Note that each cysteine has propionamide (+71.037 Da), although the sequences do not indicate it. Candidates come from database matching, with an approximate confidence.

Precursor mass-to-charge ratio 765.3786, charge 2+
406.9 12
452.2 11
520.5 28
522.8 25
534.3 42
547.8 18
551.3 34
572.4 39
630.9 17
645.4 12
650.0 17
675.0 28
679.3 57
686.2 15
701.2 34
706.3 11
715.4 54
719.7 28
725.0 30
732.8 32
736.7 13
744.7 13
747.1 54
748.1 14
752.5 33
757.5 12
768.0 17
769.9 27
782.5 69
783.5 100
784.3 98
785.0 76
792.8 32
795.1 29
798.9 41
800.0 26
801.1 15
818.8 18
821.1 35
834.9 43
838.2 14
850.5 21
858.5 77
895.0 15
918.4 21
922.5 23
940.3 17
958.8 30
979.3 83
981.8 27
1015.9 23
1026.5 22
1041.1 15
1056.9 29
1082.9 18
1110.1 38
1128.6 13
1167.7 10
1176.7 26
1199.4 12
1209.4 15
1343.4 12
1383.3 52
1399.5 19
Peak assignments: 452.2 = b4, 551.3 = b5, 572.4 = y6, 795.1 = b7, 850.5 = y8, 940.3 = b8-H2O, 979.3 = y9, 1128.6 = b10, 1199.4 = b11
Candidate: SSYNVEDYGIALAK (confident, 99%)
Molecular formula: C68H104N16O24 | Monoisotopic mass: 1528.7409 Da | Error: +1.1 ppm | Organism: Desulfovibrio falkowii | Neutral mass: 1528.743 Da | Residues whose order the peaks leave open: S1-N4, G9-I10, L12-K14

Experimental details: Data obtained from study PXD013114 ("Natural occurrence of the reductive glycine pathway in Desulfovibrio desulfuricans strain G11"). The origin of the sample is Desulfovibrio falkowii. Sample details: strain: G11 (DSM 7057); material: cells; medium: heterotrophic (acetate/H2/CO2/sulphate); time: late exponential phase. For digestion, trypsin was used. The mass spectrometer used was LTQ Orbitrap, with CID as the fragmentation method. Low-resolution MS/MS; allow 0.5 m/z on fragment masses.